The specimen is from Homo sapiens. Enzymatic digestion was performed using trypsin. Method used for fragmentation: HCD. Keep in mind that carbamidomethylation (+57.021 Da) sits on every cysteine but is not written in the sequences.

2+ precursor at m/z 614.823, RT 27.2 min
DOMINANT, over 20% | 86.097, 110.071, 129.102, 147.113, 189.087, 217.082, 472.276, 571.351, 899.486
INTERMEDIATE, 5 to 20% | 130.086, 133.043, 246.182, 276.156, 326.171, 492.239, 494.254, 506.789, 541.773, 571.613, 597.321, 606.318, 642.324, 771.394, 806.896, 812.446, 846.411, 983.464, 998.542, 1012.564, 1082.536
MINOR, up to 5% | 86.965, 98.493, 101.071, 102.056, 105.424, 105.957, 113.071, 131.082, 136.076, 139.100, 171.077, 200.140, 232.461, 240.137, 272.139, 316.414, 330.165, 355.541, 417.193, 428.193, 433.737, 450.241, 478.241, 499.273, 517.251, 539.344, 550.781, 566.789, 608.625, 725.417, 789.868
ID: SELSSWRHVK
ID confidence: 0.90
Also possible: none close
PTMs: none
Source protein: SUN domain-containing protein 1 (SUN1, O94901)
Observed mass: 1227.631 Da
Order not shown by the fragments: S1-E2
Assignments: y1 (147.113) | y2 (246.182) | y4 (539.344) | y5 (725.417) | y6 (812.446) | y7 (899.486) | y7^2+ (450.241) | y8 (1012.564) | y8^2+ (506.789) | b2 (217.082) | b3 (330.165) | b4 (417.193) | b7 (846.411) | b8 (983.464) | b8^2+ (492.239) | b9 (1082.536) | b9^2+ (541.773) | y1-18 (129.102) | y1-17 (130.086) | a2 (189.087) | precursor-17^2+ (606.318) | internal-SSWR (517.251) | imm L/I (86.097) | imm E (102.056) | imm H (110.071)